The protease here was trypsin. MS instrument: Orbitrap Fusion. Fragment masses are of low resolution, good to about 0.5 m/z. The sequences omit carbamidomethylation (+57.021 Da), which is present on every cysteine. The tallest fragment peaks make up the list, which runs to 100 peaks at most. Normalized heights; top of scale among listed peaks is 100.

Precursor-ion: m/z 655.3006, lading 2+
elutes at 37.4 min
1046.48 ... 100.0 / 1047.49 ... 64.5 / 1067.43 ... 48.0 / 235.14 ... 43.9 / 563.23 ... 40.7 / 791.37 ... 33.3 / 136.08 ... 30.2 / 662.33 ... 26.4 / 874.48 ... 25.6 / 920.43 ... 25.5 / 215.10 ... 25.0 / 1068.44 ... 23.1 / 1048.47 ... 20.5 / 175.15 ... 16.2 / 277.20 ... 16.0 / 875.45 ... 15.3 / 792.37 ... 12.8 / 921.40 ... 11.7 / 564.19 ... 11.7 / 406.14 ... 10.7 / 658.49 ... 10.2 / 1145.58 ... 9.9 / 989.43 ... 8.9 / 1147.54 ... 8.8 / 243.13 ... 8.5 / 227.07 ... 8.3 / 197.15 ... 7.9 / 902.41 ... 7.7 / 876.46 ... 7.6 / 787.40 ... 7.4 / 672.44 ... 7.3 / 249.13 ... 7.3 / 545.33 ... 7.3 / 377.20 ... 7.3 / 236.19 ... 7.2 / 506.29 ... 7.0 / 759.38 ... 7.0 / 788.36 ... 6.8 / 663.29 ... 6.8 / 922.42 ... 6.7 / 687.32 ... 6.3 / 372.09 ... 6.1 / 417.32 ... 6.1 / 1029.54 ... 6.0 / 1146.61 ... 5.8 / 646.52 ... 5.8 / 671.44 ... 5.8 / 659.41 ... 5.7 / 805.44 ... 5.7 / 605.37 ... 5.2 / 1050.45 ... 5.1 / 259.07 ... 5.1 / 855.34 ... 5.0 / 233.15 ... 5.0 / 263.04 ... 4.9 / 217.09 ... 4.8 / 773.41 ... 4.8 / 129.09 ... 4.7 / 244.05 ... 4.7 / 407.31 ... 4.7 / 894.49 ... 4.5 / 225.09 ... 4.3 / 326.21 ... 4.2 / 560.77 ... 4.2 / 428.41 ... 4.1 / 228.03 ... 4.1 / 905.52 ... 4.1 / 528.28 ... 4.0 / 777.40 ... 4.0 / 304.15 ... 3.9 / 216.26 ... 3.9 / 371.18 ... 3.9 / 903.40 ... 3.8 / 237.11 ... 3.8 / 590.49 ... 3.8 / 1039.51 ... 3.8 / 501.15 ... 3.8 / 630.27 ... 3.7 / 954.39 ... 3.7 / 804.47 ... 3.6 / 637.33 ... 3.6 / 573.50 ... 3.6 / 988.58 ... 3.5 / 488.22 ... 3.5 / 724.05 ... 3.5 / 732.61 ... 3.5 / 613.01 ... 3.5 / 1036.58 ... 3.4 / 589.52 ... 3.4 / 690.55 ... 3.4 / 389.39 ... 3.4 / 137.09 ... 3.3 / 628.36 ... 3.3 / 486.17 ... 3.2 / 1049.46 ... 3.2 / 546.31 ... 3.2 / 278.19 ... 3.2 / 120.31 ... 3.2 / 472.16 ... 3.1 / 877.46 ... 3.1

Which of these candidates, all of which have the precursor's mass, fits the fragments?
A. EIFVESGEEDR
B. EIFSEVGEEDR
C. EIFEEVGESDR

Final answer: C, EIFEEVGESDR.

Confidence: near certain, 99%
Labelled peaks:
* 1067.43 = y9
* 563.23 = y5
* 791.37 = y7
* 662.33 = y6
* 920.43 = y8
* 215.10 = a2
* 1068.44 = y9 iso1
* 175.15 = y1
* 792.37 = y7 iso1
* 921.40 = y8 iso1
* 564.19 = y5 iso1
* 243.13 = b2
* 902.41 = y8-H2O
* 545.33 = y5-H2O
* 377.20 = y3
* 506.29 = y4
* 663.29 = y6 iso1
* 1050.45 = y9-NH3
* 773.41 = y7-H2O
* 225.09 = b2-H2O
* 630.27 = b5-H2O
* 804.47 = b7
* 488.22 = y4-H2O